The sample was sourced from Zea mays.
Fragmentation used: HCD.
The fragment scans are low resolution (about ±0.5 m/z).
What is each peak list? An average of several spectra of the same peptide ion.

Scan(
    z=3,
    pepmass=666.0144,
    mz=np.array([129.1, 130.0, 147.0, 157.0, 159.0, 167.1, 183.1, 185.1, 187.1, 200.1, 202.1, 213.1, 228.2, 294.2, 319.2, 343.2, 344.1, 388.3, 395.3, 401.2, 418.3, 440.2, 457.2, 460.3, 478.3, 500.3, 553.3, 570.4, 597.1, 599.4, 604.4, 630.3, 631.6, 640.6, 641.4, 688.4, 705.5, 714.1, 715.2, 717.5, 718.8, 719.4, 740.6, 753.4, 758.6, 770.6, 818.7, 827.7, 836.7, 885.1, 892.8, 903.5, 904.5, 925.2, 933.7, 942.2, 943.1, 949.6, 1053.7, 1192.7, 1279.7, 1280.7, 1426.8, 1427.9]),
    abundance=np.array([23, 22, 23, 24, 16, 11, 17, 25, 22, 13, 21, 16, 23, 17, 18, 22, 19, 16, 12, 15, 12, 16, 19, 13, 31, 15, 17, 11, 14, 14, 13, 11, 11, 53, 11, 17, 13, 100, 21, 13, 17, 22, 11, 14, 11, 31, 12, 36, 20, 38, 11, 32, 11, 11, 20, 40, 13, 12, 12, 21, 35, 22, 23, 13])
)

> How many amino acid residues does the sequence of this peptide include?
It has 17 residues.

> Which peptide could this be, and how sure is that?
* INDNLFSSNFRPLPSFK: very high, 99%

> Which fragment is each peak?
129.1 [y1-H2O] | 200.1 [a2] | 228.2 [b2] | 294.2 [y2] | 343.2 [b3] | 440.2 [b4-NH3] | 457.2 [b4] | 460.3 [y4-H2O] | 478.3 [y4] | 553.3 [y9++ or b5-NH3] | 570.4 [b5] | 597.1 [y10++] | 640.6 [y11++] | 688.4 [y6] | 714.1 [y12++] | 770.6 [y13++] | 827.7 [y14++] | 885.1 [y15++] | 942.2 [y16++] | 1192.7 [y10] | 1279.7 [y11] | 1280.7 [y11 isotope] | 1426.8 [y12] | 1427.9 [y12 isotope]